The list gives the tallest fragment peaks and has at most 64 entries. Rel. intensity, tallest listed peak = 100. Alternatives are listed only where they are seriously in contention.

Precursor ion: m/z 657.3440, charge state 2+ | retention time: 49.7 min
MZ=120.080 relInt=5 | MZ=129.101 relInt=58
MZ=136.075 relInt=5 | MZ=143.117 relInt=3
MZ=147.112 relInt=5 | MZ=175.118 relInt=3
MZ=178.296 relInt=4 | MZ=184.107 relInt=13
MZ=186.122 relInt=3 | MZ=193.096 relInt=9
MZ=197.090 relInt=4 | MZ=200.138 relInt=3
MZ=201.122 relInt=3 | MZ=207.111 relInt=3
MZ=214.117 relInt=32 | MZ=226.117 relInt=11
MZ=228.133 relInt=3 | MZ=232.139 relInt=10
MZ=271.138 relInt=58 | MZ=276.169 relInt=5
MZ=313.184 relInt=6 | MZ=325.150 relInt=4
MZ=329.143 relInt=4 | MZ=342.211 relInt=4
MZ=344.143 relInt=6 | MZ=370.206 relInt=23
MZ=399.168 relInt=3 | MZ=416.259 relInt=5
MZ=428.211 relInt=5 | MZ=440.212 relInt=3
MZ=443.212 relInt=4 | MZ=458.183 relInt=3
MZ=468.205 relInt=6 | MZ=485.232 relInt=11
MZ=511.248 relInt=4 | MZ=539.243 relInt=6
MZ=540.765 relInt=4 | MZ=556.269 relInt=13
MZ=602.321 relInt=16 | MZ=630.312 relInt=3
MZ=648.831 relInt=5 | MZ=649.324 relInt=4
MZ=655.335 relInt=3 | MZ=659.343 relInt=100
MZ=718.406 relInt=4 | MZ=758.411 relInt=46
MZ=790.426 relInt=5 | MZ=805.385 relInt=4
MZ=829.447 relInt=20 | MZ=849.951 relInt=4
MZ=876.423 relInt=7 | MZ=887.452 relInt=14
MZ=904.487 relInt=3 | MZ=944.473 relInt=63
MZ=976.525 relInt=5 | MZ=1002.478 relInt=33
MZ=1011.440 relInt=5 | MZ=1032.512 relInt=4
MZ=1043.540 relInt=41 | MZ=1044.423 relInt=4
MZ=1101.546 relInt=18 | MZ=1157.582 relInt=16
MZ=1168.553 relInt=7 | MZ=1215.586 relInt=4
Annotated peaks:
* 175.118 = y1 +R
* 232.139 = y2 +G
* 416.259 = y4 +AL
* 602.321 = y6 +GE
* 659.343 = y7 +G
* 758.411 = y8 +V
* 829.447 = y9 +A
* 944.473 = y10 +D
* 1043.540 = y11 +V
* 1157.582 = y12 +N
* 271.138 = b2 +(+57.02)-VN
* 370.206 = b3 +V
* 485.232 = b4 +D
* 556.269 = b5 +A
* 655.335 = b6 +V
* 468.205 = b4-NH3
* 539.243 = b5-NH3
* 129.101 = a1
* 342.211 = a3
* 648.831 = parent-NH3(2+)
* 186.122 = int NV-CO
* 214.117 = int NV
* 228.133 = int AVG
* 329.143 = int NVD
Ranked matches:
  (+57.02)-VNVDAVGGEALGR (moderate)

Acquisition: Material from Homo sapiens was analysed. The protein sample was treated with trypsin for digestion. The measurements used Orbitrap Fusion Lumos as the mass spectrometer and HCD for fragmentation.